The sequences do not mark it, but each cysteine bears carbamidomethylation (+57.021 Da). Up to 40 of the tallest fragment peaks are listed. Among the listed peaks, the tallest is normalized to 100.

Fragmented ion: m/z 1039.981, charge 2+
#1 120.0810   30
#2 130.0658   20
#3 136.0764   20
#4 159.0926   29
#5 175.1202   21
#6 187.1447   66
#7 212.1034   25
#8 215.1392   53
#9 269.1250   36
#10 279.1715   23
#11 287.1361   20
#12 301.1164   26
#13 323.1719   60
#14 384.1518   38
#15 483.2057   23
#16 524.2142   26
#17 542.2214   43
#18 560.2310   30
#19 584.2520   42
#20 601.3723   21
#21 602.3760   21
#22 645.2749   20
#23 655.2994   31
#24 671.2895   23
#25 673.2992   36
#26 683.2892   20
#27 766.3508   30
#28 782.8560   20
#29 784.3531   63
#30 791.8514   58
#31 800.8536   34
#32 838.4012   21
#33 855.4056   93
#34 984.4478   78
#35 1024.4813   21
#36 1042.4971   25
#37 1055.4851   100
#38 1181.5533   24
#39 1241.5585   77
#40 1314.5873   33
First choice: AEPPQCTSLAWSADGQTLF
Confidence: fairly high, 90%
Alternative assignments: none close
Modified residues: only the fixed ones | Calculated mass: 2077.9415 Da | Share of listed intensity explained: 42% | Backbone bonds with an ion: 5 of 18 | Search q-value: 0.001 | Source protein: Small ribosomal subunit protein RACK1 (RACK1, P63244) | Residues: 281-299 | Protein's organism: Homo sapiens | Neutral mass: 2077.947 Da | Cleavage: one end was not made by the enzyme
Fragment annotation:
#1 120.0810   30 (immonium F)
#2 130.0658   20 (unknown)
#3 136.0764   20 (unknown)
#4 159.0926   29 (immonium W)
#5 175.1202   21 (unknown)
#6 187.1447   66 (unknown)
#7 212.1034   25 (unknown)
#8 215.1392   53 (unknown)
#9 269.1250   36 (int. GQT-H2O)
#10 279.1715   23 (y2)
#11 287.1361   20 (int. GQT)
#12 301.1164   26 (int. DGQ)
#13 323.1719   60 (int. PPQ)
#14 384.1518   38 (unknown)
#15 483.2057   23 (int. PPQC)
#16 524.2142   26 (unknown)
#17 542.2214   43 (unknown)
#18 560.2310   30 (unknown)
#19 584.2520   42 (int. PPQCT)
#20 601.3723   21 (unknown)
#21 602.3760   21 (unknown)
#22 645.2749   20 (unknown)
#23 655.2994   31 (unknown)
#24 671.2895   23 (int. PPQCTS)
#25 673.2992   36 (unknown)
#26 683.2892   20 (b6)
#27 766.3508   30 (unknown)
#28 782.8560   20 (unknown)
#29 784.3531   63 (unknown)
#30 791.8514   58 (unknown)
#31 800.8536   34 (unknown)
#32 838.4012   21 (y8)
#33 855.4056   93 (unknown)
#34 984.4478   78 (b9)
#35 1024.4813   21 (y9)
#36 1042.4971   25 (unknown)
#37 1055.4851   100 (b10)
#38 1181.5533   24 (unknown)
#39 1241.5585   77 (b11)
#40 1314.5873   33 (unknown)

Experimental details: Source species: Homo sapiens. The digest was prepared with trypsin. The fragmentation method was HCD, and the measurements were made on LTQ Orbitrap.